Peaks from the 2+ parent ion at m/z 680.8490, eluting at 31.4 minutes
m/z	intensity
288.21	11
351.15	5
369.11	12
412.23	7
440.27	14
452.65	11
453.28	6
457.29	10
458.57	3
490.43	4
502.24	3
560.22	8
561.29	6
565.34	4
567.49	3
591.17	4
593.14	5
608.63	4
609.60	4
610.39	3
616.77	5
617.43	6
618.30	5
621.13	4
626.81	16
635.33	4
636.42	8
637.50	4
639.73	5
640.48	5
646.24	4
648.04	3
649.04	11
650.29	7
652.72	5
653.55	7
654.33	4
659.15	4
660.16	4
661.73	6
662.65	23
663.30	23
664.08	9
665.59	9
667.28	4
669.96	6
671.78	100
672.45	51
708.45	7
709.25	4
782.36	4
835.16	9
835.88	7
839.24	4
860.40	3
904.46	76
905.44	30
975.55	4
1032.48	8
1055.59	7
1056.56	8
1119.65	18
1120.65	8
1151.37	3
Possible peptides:
1. QLSGAPVM(+15.99)ASDLR - very high, 99%
Formula: C56H97N17O20S | Matched intensity: 55% | Cleavages seen: 8 of 12 | Neutral mass: 1359.683 Da | Order not fixed by the main ion series: Q1-L2, P6-V7, S10-D11, L12-R13
Explained peaks:
- 671.78: p-H2O++
- 904.46: y8
- 905.44: y8 isotope
- 1119.65: y11
- 440.27: b5-NH3
- 369.11: b4-NH3
- 288.21: y2
- 452.65: y8++
- 457.29: b5
- 636.42: b7-NH3
- 560.22: y11++
- 1120.65: y11 isotope
- 1032.48: y10
- 1056.56: b11-NH3
- 708.45: y6
- 1055.59: b11-H2O
- 561.29: y5
- 635.33: b7-H2O
- 782.36: b8-H2O
- 709.25: y6 isotope
- 490.43: y4
- 637.50: b7-NH3 isotope
- 975.55: y9

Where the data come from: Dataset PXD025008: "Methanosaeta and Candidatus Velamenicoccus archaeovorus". Sample details: run type: fraction series; organism: Methanosaeta and Candidatus Velamenicoccus archaeovorus (enrichment culture); material: cells; medium: methanogenic medium with limonene as carbon source; fraction: gel slice 01. The peptides result from digestion with trypsin. Precursors were fragmented using CID; instrument: LTQ Orbitrap Velos. Fragment tolerance: 0.5 m/z.